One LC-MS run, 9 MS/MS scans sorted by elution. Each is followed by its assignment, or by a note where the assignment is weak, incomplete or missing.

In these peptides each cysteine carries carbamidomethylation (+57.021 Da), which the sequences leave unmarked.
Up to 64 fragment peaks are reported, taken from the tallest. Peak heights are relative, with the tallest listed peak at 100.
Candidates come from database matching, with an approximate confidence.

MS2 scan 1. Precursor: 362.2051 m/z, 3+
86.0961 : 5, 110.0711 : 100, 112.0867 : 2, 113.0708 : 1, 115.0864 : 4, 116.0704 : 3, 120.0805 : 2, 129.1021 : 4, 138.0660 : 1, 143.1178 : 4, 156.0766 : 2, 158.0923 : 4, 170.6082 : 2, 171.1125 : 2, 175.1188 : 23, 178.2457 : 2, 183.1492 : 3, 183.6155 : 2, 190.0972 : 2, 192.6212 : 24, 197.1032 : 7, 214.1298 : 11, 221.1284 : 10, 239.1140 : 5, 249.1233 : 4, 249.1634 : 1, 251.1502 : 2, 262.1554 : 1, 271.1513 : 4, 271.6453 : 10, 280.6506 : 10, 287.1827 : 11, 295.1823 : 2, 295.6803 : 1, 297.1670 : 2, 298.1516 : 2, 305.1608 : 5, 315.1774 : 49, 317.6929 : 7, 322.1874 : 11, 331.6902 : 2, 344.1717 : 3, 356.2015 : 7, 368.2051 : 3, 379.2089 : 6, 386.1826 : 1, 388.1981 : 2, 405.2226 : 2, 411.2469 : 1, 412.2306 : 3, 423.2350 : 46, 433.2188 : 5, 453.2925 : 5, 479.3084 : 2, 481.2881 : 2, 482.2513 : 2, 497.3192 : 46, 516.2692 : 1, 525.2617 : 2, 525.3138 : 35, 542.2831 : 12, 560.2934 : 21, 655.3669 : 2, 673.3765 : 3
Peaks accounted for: 86.10 (imm(L/I)), 110.07 (imm(H)), 112.09 (imm(R-NH3)), 120.08 (imm(F)), 158.09 (b3++), 175.12 (y1), 197.10 (b2-NH3), 214.13 (b2), 221.13 (int(TF-CO)), 239.11 (int(HT)), 249.12 (int(TF)), 251.15 (int(LH)), 271.65 (y4-H2O++), 280.65 (y4++), 287.18 (a3), 297.17 (b3-H2O), 298.15 (b3-NH3), 305.16 (y2-NH3), 315.18 (b3), 322.19 (y2), 331.69 (b6++), 356.20 (parent-H2O+++), 386.18 (int(HTF)), 405.22 (y3-H2O), 412.23 (b4), 423.24 (y3), 497.32 (a5), 525.31 (b5), 542.28 (y4-H2O), 560.29 (y4), 655.37 (y5-H2O), 673.38 (y5)
Suggested sequence: GRTPLHTFR
P(correct): 0.99
Could also be: n/a

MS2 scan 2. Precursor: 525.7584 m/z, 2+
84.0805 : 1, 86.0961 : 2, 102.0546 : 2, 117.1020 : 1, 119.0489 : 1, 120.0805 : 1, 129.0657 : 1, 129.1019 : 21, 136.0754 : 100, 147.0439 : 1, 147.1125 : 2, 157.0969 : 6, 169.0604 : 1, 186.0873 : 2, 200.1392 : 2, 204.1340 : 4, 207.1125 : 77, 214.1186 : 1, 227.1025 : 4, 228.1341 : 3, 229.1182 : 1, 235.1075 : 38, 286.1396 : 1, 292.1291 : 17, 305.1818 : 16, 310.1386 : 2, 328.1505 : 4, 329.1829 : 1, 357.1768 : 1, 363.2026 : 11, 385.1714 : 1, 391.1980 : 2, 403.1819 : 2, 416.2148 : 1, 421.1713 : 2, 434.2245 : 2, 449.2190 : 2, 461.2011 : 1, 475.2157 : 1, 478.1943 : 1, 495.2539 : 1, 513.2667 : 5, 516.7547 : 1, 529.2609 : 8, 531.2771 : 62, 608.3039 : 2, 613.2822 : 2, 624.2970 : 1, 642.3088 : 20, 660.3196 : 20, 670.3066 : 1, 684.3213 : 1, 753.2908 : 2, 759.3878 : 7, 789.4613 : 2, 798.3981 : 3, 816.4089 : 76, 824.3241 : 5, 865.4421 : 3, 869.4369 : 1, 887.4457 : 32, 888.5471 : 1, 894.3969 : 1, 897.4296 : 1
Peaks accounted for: no ion series assigned
Suggested sequence: not identified

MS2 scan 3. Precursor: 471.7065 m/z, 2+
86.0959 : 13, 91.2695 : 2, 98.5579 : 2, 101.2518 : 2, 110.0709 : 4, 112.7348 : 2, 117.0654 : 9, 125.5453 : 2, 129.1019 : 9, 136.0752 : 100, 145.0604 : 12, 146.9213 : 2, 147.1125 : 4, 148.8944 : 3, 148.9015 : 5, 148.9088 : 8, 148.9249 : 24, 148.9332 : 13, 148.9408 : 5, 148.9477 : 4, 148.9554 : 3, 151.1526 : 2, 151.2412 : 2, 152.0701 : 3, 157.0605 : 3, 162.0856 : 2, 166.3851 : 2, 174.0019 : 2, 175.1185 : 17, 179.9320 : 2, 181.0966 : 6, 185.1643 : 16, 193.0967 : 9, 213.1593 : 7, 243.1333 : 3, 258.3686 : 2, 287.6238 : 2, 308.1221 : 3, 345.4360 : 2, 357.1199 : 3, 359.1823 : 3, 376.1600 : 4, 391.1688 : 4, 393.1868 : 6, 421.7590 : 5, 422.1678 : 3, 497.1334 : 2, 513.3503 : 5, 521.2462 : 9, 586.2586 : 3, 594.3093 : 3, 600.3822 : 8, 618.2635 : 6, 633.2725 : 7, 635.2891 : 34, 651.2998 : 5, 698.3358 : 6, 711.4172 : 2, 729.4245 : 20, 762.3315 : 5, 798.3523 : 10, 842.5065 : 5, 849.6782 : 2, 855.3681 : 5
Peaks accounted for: 117.07 (a2), 136.08 (imm(Y)), 145.06 (b2), 175.12 (y1), 308.12 (b3), 376.16 (y2-NH3), 391.17 (y5-NH3++), 393.19 (y2), 422.17 (b4), 521.25 (y3), 618.26 (y4-NH3), 635.29 (y4), 798.35 (y5), 855.37 (y6)
Suggested sequence: SGYNQW(diox)R
P(correct): 0.90
Could also be: n/a

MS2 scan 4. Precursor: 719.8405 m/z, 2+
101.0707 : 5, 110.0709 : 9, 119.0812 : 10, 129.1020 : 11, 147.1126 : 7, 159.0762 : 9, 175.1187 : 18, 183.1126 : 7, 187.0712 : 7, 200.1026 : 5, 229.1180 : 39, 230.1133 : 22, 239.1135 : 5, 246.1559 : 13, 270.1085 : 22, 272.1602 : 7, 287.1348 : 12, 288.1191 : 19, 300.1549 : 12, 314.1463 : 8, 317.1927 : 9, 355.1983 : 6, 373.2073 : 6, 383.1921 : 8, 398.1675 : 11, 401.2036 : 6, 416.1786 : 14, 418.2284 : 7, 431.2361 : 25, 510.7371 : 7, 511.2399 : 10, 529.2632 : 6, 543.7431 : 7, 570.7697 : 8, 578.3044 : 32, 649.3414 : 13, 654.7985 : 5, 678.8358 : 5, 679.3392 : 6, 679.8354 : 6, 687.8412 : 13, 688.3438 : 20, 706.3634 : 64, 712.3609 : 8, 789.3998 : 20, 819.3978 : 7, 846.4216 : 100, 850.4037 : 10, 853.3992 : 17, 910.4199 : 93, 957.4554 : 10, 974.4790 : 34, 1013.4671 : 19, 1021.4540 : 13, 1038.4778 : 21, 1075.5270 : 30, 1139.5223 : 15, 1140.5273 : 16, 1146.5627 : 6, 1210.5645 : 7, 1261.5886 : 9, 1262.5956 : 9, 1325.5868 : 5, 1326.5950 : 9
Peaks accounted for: 101.07 (imm(Q)), 159.08 (int(N(deam)A-CO)), 175.12 (y1), 187.07 (int(N(deam)A)), 229.12 (b2), 230.11 (int(TQ)), 246.16 (y2), 270.11 (int(N(deam)AT-H2O)), 272.16 (a3), 287.13 (int(TQG)), 288.12 (int(N(deam)AT)), 300.15 (b3), 317.19 (y3), 373.21 (a4), 383.19 (b4-H2O), 401.20 (b4), 416.18 (int(N(deam)ATQ)), 431.24 (y4), 529.26 (b5), 578.30 (y5), 649.34 (y6), 687.84 (parent-CH4SO++), 688.34 (parent-CH4SO++ iso1), 706.36 (y7), 789.40 (y8-CH4SO), 846.42 (y9-CH4SO), 853.40 (y8), 910.42 (y9), 974.48 (y10-CH4SO), 1021.45 (y10-NH3), 1038.48 (y10), 1075.53 (y11-CH4SO), 1139.52 (y11), 1140.53 (y11 iso1), 1146.56 (y12-CH4SO), 1210.56 (y12), 1261.59 (y13-CH4SO), 1262.60 (y13-CH4SO iso1), 1325.59 (y13)
Suggested sequence: IN(deam)ATQGM(ox)GAFNAAR
P(correct): 0.99
Could also be: n/a

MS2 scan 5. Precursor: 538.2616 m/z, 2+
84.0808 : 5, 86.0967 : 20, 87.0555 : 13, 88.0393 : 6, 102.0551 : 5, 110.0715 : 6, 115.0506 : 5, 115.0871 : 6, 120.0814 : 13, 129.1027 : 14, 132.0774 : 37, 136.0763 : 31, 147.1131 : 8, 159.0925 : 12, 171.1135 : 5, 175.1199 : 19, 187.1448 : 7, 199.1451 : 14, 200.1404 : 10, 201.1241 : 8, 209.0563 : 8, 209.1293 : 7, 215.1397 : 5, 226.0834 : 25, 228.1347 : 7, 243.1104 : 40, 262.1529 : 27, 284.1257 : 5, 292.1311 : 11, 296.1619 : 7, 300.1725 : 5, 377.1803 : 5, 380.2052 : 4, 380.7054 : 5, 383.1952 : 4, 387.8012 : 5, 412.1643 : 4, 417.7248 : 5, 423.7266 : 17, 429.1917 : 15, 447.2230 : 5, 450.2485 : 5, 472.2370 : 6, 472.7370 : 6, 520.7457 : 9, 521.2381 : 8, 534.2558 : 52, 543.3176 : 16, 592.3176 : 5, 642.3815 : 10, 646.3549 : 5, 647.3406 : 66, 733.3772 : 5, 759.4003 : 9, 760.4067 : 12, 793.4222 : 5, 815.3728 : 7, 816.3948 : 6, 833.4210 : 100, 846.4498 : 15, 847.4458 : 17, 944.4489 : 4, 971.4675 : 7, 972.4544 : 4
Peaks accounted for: 86.10 (imm(L/I)), 87.06 (a1), 102.06 (imm(E)), 159.09 (imm(W)), 175.12 (y1), 201.12 (int(LS)), 226.08 (b2-NH3), 243.11 (b2), 300.17 (y2-H2O), 412.16 (b3-NH3), 429.19 (b3), 447.22 (y3), 472.24 (y7-H2O++), 472.74 (y7-H2O++ iso1), 534.26 (y4), 647.34 (y5), 816.39 (y6-NH3), 833.42 (y6), 944.45 (y7-NH3)
Suggested sequence: NQWLSEE(me)R
P(correct): 0.50
Could also be: NQWLSE(me)ER [0.40]

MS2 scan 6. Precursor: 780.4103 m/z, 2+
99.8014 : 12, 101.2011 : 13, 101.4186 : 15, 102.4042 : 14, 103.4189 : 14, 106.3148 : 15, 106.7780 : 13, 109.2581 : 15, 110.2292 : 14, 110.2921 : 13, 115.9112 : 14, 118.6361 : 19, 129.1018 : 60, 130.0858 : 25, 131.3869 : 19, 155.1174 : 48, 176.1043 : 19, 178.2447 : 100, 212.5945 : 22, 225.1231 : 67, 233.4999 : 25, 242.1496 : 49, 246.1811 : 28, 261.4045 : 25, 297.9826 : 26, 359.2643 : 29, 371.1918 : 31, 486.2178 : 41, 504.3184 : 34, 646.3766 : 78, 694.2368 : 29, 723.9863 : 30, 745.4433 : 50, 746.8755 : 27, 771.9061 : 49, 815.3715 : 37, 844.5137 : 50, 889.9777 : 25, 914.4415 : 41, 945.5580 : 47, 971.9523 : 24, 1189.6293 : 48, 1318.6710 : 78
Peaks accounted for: 129.10 (y1-H2O), 130.09 (y1-NH3), 225.12 (b2-NH3), 242.15 (b2), 246.18 (y2), 359.26 (y3), 371.19 (b3), 486.22 (b4), 646.38 (y6), 745.44 (y7), 815.37 (b7), 844.51 (y8), 914.44 (b8), 945.56 (y9), 1189.63 (y11), 1318.67 (y12)
Suggested sequence: (+26)-SKEDETVVGTELVK
P(correct): 0.85
Could also be: n/a

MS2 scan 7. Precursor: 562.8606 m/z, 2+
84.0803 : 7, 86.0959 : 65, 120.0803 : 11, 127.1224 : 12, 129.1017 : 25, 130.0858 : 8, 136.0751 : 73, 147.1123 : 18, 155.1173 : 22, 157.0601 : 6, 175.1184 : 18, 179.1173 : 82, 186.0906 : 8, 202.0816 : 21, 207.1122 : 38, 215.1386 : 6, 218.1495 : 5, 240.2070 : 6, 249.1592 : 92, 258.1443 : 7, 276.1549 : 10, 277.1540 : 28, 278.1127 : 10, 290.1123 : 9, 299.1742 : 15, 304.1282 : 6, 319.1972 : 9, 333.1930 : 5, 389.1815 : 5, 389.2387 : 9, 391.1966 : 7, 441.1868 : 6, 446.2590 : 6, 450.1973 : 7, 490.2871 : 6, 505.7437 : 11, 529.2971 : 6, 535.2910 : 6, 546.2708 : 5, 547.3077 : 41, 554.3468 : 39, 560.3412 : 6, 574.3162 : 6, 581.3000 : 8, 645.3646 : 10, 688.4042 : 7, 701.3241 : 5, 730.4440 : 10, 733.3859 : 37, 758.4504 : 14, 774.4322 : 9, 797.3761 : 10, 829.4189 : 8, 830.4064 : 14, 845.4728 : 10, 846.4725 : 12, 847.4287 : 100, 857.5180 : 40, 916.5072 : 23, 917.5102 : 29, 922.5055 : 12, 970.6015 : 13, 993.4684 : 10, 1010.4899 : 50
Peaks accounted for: 84.08 (imm(K-NH3)), 86.10 (imm(L/I)), 127.12 (a1), 155.12 (b1), 175.12 (y1), 240.21 (a2), 554.35 (parent-NH3++), 645.36 (y5), 758.45 (y6), 857.52 (y7), 970.60 (y8)
Suggested sequence: (+26)-KIVIQTIQR
P(correct): 0.30
Could also be: n/a

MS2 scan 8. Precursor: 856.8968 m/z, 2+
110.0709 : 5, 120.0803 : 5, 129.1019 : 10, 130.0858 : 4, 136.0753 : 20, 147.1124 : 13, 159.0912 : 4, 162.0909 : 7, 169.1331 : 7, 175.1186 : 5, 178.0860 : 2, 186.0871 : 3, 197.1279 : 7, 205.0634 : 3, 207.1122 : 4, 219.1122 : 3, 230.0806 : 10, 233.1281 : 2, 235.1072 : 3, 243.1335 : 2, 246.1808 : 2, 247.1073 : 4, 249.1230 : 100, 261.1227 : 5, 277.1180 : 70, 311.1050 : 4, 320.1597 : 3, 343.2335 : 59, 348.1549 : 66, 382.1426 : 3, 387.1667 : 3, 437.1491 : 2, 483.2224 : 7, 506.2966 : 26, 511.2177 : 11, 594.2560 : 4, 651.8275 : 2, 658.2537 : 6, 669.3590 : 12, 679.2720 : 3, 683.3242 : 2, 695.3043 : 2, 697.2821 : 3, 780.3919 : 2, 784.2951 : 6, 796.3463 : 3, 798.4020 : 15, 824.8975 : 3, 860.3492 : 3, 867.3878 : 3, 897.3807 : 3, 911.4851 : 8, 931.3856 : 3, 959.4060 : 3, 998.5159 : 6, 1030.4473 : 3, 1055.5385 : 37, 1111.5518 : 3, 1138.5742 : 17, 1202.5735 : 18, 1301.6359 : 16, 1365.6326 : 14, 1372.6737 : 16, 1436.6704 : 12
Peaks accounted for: 129.10 (y1-H2O), 130.09 (y1-NH3), 136.08 (imm(Y)), 147.11 (y1), 169.13 (int(PV-CO)), 197.13 (int(PV)), 205.06 (int(M(ox)G)), 207.11 (int(YA-CO)), 233.13 (int(YP-CO)), 235.11 (int(YA)), 243.13 (int(IE)), 246.18 (y2), 249.12 (a2), 261.12 (int(YP)), 277.12 (b2), 311.11 (int(YM(ox))), 320.16 (a3), 343.23 (y3), 348.15 (b3), 382.14 (int(AYM(ox))), 483.22 (a4), 506.30 (y4), 511.22 (b4), 594.26 (b5-CH4SO), 658.25 (b5), 669.36 (y5), 683.32 (y11++), 780.39 (y6-H2O), 784.30 (b7-H2O), 798.40 (y6), 824.90 (parent-CH4SO++), 897.38 (b8-H2O), 911.49 (y7), 998.52 (y8), 1055.54 (y9), 1138.57 (y10-CH4SO), 1202.57 (y10), 1301.64 (y11-CH4SO), 1365.63 (y11), 1372.67 (y12-CH4SO), 1436.67 (y12)
Suggested sequence: (+26)-SYAYM(ox)GSIEYYPVK
P(correct): 0.75
Could also be: n/a

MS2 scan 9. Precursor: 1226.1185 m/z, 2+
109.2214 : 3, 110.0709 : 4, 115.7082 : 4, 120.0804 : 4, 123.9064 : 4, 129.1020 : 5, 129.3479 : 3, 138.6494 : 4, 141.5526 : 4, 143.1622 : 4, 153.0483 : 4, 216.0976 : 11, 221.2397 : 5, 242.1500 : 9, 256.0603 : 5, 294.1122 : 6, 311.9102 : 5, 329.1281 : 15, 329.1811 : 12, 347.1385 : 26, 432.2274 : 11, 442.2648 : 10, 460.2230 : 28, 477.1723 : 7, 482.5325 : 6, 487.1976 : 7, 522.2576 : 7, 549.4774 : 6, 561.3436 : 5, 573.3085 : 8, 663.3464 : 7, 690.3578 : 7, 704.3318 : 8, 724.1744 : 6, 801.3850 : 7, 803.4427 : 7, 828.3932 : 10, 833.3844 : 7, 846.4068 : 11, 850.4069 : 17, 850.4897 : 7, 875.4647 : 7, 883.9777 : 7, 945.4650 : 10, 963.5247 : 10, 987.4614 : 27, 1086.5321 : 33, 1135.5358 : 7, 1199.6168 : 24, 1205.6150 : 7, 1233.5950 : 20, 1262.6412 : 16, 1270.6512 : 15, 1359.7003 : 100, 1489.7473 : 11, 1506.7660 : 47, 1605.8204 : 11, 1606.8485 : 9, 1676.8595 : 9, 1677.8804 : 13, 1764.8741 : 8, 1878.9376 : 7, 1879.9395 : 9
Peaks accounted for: 110.07 (imm(H)), 120.08 (imm(F)), 216.10 (int(SQ)), 242.15 (int(QL)), 329.13 (b3-H2O), 329.18 (int(SQL)), 347.14 (b3), 432.23 (a4), 442.26 (int(SQLL)), 460.22 (b4), 573.31 (b5), 828.39 (b8-H2O), 846.41 (b8), 945.47 (b9), 963.52 (y10), 1205.62 (y12), 1262.64 (y13), 1359.70 (y14), 1489.75 (y15-NH3), 1506.77 (y15), 1605.82 (y16), 1676.86 (y17), 1878.94 (y19), 1879.94 (y19 iso1)
Suggested sequence: MSQLLDSAVFPGNQGGPLEHVIAA
P(correct): 0.90
Could also be: n/a

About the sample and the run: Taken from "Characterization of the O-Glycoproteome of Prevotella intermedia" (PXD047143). Taxon: Prevotella intermedia ATCC 25611 = DSM 20706. Conditions of this sample: strain: ATCC 25611. Protease used: trypsin. Run on Orbitrap Fusion Lumos.